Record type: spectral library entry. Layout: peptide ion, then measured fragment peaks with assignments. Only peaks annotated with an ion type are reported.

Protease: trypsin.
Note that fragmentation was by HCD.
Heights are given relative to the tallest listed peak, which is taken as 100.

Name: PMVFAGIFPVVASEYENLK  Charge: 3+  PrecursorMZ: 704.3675
147.1118 = 8 y1
169.1336 = 60 internal PV-CO
197.1282 = 57 internal PV
229.1001 = 20 b2
260.1966 = 11 y2
275.1016 = 10 internal EY-H2O
293.1112 = 11 internal EY
296.1968 = 16 internal PVV
328.1700 = 15 b3
374.2404 = 20 y3
475.2371 = 13 b4
503.2849 = 20 y4
603.2988 = 67 b6
666.3488 = 63 y5
688.3894 = 19 a7
716.3824 = 99 b7
795.3813 = 51 y6
863.4452 = 82 b8
882.4145 = 99 y7
953.4553 = 100 y8
1052.5262 = 89 y9
1059.5728 = 19 b10
1248.6371 = 22 y11
Posterior probability: 99%

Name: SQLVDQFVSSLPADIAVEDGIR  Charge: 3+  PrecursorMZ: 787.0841
175.1190 = 16 y1
216.0980 = 27 b2
284.1245 = 31 internal PAD
284.1983 = 5 internal IAV
329.1824 = 14 b3
345.2246 = 40 y3
369.2139 = 7 internal SLPA
391.1605 = 6 internal DQF
397.2099 = 5 internal LPAD
428.2515 = 3 b4
460.2541 = 5 y4
578.3029 = 16 y11²⁺
589.2988 = 16 y5
671.3326 = 4 b6
688.3621 = 24 y6
759.3978 = 52 y7
781.0809 = 4 prec-H2O³⁺
800.3967 = 15 b7-H2O
818.4114 = 31 b7
872.4825 = 20 y8
917.4788 = 13 b8
987.5087 = 27 y9
1041.5342 = 6 y10-NH3
1058.5463 = 16 y10
1155.5977 = 100 y11
Posterior probability: 90%

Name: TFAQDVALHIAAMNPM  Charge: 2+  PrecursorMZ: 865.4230
150.0582 = 1 y1
200.1030 = 1 internal AQ
212.1032 = 2 internal NP
221.1286 = 23 a2
244.0935 = 1 internal QD
246.0899 = 1 internal MN
247.1110 = 100 y2
249.1241 = 14 b2
251.1505 = 4 internal LH
315.1300 = 5 internal AQD
320.1600 = 5 b3
322.1884 = 5 internal ALH
343.1443 = 3 y3-H2O
344.1266 = 6 y3-NH3
361.1531 = 9 y3
393.2234 = 1 internal HIAA
414.1974 = 1 internal AQDV
435.2721 = 3 internal ALHI
448.2178 = 1 b4
462.1981 = 1 internal FAQD
492.2519 = 3 b9²⁺
545.2389 = 1 b5-H2O
548.7960 = 1 b10²⁺
563.2451 = 3 b5
584.3133 = 2 b11²⁺
644.3055 = 1 b6-H2O
715.3391 = 2 b7-H2O
733.3502 = 4 b7
828.4231 = 1 b8-H2O
846.4332 = 3 b8
955.4987 = 5 a9
965.4802 = 1 b9-H2O
966.4761 = 1 b9-H2O+i
983.4929 = 19 b9
1068.5778 = 1 a10
1096.5813 = 17 b10
1167.6139 = 16 b11
1238.6490 = 18 b12
1282.6335 = 1 y12
1341.7040 = 1 a13
1369.6860 = 10 b13
1466.7004 = 1 b14-NH3
1483.7407 = 19 b14
Posterior probability: 99%

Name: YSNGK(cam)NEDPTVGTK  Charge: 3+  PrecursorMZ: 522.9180
147.1124 = 16 y1
171.1125 = 2 internal PT-CO
181.0964 = 6 internal PT-H2O
199.1071 = 6 internal PT
202.0813 = 2 internal SN
223.1070 = 53 a2
230.1496 = 5 y2-H2O
248.1603 = 14 y2
251.1017 = 18 b2
287.1702 = 7 y3-H2O
295.1399 = 9 b5-H2O²⁺
301.6778 = 20 y6²⁺
305.1813 = 52 y3
357.1873 = 3 internal NGK(cam)
404.2499 = 22 y4
456.2438 = 2 internal PTVGT
487.2872 = 2 y5-H2O
505.2970 = 16 y5
544.2382 = 2 internal K(cam)NED
573.2919 = 10 y10²⁺
584.3370 = 13 y6-H2O
601.8027 = 16 y11²⁺
602.3521 = 100 y6
607.2877 = 2 b5
650.3147 = 7 y12-NH3²⁺
658.8212 = 17 y12²⁺
693.8323 = 12 y13-NH3²⁺
702.3380 = 25 y13²⁺
717.3843 = 16 y7
828.4092 = 3 y8-H2O
846.4220 = 12 y8
943.4315 = 2 y9-NH3
960.4645 = 32 y9
965.3965 = 3 b8
1145.5757 = 2 y10
Posterior probability: 90%